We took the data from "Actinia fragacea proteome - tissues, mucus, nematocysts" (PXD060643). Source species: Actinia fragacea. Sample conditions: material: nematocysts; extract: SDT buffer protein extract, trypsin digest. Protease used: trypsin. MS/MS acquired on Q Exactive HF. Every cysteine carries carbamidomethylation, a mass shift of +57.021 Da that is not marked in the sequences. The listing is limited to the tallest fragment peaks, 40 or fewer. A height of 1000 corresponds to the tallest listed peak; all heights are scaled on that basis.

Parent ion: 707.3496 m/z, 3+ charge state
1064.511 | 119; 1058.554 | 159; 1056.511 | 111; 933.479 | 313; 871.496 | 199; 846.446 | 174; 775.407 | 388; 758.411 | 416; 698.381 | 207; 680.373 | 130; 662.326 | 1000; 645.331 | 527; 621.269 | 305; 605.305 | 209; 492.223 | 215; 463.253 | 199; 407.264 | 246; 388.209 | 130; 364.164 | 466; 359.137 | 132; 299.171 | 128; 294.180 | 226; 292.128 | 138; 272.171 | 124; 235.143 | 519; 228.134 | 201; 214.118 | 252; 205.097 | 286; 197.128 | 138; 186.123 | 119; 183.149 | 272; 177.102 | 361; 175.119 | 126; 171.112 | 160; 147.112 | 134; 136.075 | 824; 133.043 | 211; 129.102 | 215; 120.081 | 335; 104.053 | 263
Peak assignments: y1 147.11; y3 364.16; y4 492.22; y5 605.31; y6 662.33; y7 775.41; y7++ 388.21; y8 846.45; y9 933.48; y10 1064.51; b2 205.10; b3 292.13; b7 698.38; b10 1056.51; y1-H2O 129.10; y2-H2O 186.12; b7-H2O 680.37; a2 177.10; internal LG 171.11; internal PV 197.13; internal PPV 294.18; internal GLQ 299.17; internal PTC 359.14; internal PPVI 407.26; imm(M) 104.05; imm(F) 120.08; imm(C(cam)) 133.04
Candidates, best first: {"GFSPPVIPTCMSALGLQCGK": "99%"}
PTMs: only the fixed ones; Chemical formula: C92H150N24O27S3; Calculated monoisotopic mass: 2119.0264 Da; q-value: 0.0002; Stretches of unproven order: G1-F2, P4-I7, P8-C10, C18-G19